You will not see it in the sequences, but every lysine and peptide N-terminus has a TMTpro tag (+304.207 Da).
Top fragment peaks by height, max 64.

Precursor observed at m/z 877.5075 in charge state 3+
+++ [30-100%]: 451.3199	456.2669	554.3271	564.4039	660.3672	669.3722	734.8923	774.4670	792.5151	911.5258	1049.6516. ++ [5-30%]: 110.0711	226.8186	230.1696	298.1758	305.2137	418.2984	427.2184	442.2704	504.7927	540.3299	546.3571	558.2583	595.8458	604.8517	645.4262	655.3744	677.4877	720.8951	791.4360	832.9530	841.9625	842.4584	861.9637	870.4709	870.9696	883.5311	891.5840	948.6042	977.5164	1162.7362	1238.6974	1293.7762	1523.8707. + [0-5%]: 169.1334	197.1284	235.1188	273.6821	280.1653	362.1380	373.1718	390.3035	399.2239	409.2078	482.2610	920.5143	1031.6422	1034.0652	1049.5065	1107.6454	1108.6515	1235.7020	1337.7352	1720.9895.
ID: IQVEHPVTEMITGVDLIK (0.99)
Calculated monoisotopic mass: 2629.5010 Da
Precursor error: -0.1 ppm
Bond coverage: 17 of 17
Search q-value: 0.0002
Observed mass: 2629.501 Da
Residues whose order the peaks leave open: none
Assigned peaks: 110.07 is Imm-H, 169.13 is internal PV-CO, 197.13 is internal PV, 235.12 is internal HP, 280.17 is internal PVT-H2O, 298.18 is internal PVT, 305.21 is whole tag, 362.14 is internal TEM, 373.17 is internal TGVD, 390.30 is a1, 418.30 is b1, 427.22 is internal PVTE, 451.32 is y1, 456.27 is b5 2+, 504.79 is b6 2+, 546.36 is b2, 554.33 is b7 2+, 558.26 is internal PVTEM, 564.40 is y2, 595.85 is b8-H2O 2+, 604.85 is b8 2+, 645.43 is b3, 660.37 is b9-H2O 2+, 669.37 is b9 2+, 677.49 is y3, 734.89 is b10 2+, 774.47 is b4, 791.44 is b11 2+, 792.52 is y4, 832.95 is b12-H2O 2+, 841.96 is b12 2+, 842.46 is b12 2+ M+1, 861.96 is b13-NH3 2+, 870.47 is b13 2+, 870.97 is b13 2+ M+1, 883.53 is a5, 891.58 is y5, 911.53 is b5, 920.51 is y14-NH3 2+, 948.60 is y6, 977.52 is b15 2+, 1031.64 is y7-H2O, 1034.07 is b16 2+, 1049.65 is y7, 1107.65 is b7, 1108.65 is b7 M+1, 1162.74 is y8, 1293.78 is y9, 1337.74 is b9, 1523.87 is y11

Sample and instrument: Protease: trypsin. MS used: Orbitrap Fusion Lumos.